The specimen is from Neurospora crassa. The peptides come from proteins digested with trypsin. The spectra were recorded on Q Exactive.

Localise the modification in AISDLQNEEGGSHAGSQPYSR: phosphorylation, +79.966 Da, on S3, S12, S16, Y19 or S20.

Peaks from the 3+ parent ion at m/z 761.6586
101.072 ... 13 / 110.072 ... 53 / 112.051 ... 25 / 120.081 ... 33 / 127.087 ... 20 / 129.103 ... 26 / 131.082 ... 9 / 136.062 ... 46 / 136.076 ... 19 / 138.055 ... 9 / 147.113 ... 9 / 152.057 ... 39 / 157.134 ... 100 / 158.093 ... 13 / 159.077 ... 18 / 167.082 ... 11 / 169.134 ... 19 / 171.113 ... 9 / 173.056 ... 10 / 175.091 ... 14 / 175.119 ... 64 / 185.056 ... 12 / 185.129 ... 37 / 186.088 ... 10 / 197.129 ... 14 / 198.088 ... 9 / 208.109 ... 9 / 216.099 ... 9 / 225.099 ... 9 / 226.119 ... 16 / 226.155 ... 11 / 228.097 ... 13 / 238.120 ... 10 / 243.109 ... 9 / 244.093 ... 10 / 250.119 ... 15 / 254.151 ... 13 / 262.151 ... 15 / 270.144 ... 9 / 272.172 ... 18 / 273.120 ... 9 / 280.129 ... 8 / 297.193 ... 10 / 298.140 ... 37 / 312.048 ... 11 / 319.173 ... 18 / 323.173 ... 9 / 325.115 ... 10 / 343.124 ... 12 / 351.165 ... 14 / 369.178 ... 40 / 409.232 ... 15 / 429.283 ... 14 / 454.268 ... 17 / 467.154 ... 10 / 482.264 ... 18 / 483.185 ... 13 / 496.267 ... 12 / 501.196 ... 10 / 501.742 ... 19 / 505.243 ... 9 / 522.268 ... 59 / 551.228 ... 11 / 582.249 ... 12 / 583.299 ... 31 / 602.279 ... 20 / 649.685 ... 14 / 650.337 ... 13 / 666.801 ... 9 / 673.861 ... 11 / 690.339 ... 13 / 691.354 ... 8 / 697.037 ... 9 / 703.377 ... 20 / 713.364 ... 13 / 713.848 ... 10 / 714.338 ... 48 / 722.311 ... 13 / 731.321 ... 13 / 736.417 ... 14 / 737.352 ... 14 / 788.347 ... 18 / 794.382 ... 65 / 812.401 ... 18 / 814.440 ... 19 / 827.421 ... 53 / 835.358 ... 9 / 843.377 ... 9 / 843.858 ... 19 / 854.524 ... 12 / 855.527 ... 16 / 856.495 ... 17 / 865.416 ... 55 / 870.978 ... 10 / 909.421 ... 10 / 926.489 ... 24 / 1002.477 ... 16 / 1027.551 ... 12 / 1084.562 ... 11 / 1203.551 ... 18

Answer: S3 (AIS[Phospho]DLQNEEGGSHAGSQPYSR). On the basis of y12^2+ at 602.279, y15^2+ at 788.347 and y12 at 1203.551, the site that fits is S3, not S12. The evidence from y12^2+ at 602.279, y7 at 794.382 and y8 at 865.416 fits S3 and not S16. A fit to y4 at 522.268, y7 at 794.382 and y8 at 865.416 is obtained with S3 and not with Y19.

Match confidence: almost certain
Explained peaks:
ion	m/z
imm. Q	101.07
imm. H	110.07
imm. Y	136.08
a2	157.13
y1-NH3	158.09
y1	175.12
b2	185.13
int AGS-H2O	198.09
int AGS	216.10
int EGG	244.09
b3-H3PO4	254.15
y2	262.15
int GSQ	273.12
b4	467.15
b5-H3PO4	482.26
int QNEE	501.20
y9^2+	501.74
y4-NH3	505.24
y4	522.27
y12^2+	602.28
y13^2+	666.80
y14-H2O^2+	722.31
y14^2+	731.32
y6	737.35
y15^2+	788.35
y7	794.38
y16-NH3^2+	843.86
y8	865.42
y9	1002.48
y12	1203.55